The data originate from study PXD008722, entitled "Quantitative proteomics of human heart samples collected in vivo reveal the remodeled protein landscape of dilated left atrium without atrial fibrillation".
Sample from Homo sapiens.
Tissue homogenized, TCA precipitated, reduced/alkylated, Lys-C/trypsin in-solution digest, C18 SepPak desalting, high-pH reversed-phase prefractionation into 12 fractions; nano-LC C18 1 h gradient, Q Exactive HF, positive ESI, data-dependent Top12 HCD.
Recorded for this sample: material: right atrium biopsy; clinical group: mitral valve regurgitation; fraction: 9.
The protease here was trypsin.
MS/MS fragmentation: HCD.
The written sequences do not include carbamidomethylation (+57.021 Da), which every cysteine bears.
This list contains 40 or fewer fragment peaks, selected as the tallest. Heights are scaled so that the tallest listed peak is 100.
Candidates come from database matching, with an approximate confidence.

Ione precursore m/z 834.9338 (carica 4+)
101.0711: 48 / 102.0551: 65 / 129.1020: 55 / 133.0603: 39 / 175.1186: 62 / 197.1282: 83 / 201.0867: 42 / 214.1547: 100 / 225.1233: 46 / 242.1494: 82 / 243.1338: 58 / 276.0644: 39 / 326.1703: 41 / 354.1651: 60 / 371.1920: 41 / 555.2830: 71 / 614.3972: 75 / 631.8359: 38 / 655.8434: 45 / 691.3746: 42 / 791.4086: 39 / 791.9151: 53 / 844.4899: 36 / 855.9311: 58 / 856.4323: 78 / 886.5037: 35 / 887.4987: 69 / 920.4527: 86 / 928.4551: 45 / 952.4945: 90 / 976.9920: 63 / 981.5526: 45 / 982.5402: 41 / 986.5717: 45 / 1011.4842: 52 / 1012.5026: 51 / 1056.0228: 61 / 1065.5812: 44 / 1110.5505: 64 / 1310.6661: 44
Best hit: unassigned